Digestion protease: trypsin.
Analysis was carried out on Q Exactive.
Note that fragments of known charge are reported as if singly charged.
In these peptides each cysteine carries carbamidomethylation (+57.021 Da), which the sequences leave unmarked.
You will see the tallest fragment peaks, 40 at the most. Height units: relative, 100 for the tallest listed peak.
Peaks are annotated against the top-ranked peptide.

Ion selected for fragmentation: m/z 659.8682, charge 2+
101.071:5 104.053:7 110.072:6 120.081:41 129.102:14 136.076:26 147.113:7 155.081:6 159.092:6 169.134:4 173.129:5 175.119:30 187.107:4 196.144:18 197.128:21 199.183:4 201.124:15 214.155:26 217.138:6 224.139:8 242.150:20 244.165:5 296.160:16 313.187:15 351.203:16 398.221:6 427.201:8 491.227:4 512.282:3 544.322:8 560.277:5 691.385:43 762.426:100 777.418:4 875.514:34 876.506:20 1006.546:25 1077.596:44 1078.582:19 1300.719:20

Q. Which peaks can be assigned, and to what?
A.
175.12 → y1 +R
544.32 → y5
691.39 → y6 +F
762.43 → y7 +A
875.51 → y8 +I
1006.55 → y9 +M
1077.60 → y10 +A
242.15 → b2 +QL
313.19 → b3 +A
224.14 → b2-H2O
296.16 → b3-NH3
427.20 → b4-NH3
101.07 → a1
214.16 → a2
104.05 → immonium M
120.08 → immonium F

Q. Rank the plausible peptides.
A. QLAMIAFANALR 0.99

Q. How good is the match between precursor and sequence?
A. The m/z should be 659.8686 in theory, so the error is -0.7 ppm.

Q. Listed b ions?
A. b2 and b3.

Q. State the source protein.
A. CCT-beta (Tb11.42.0003, Q386W9), residues 432 to 443.

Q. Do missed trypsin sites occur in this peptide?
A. No site was missed.